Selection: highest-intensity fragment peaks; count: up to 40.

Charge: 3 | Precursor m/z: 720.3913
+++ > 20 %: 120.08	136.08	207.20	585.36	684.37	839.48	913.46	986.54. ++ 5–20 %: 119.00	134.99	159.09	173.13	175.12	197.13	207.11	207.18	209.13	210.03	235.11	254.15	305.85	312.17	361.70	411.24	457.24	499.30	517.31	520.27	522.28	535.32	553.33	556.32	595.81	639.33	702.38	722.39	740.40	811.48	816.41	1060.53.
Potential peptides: none found

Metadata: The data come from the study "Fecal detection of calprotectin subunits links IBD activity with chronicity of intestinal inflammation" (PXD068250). The sample comes from Homo sapiens. The peptides result from digestion with trypsin. Fragmentation was carried out by HCD, with Orbitrap Eclipse as the instrument.